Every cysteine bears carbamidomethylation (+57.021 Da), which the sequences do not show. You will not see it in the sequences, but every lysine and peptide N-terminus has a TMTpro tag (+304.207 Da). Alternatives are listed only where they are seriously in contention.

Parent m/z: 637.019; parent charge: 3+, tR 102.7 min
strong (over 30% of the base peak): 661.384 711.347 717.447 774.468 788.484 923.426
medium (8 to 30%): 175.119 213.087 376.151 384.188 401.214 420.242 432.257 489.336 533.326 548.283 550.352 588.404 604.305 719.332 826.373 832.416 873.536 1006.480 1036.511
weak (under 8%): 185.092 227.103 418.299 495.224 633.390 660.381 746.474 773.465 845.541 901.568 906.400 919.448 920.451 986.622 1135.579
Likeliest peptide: DLQLVLPDYFPER
Reliability: confident
PTMs: only the fixed ones | Theoretical neutral mass: 1908.0318 Da | Cleavages seen: 11 of 12 | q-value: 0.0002
Marked peaks: b3 = 661.384 | y7 = 923.426 | b4 = 774.468 | y5 = 711.347 | b5 = 873.536 | y6 = 826.373 | y8 = 1036.511 | b2 = 533.326 | b1 = 420.242 | y3-NH3 = 384.188 | y1 = 175.119 | y3 = 401.214 | int. PD = 213.087 | int. PDY = 376.151 | y4 = 548.283 | a4 = 746.474 | y9 = 1135.579 | a3 = 633.390 | int. PD-CO = 185.092 | a5 = 845.541 | b6 = 986.622 | y7-NH3 = 906.400 | int. PE = 227.103

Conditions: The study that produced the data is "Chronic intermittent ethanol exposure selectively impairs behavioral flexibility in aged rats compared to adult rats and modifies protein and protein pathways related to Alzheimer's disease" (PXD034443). Biological source: Rattus norvegicus. Recorded for this sample: material: hippocampus; time: young adult (8 weeks old at start); tmt mix: ethanol gavage and water gavage rats; fraction: 2. Protein cleavage by trypsin. Instrument | Q Exactive HF.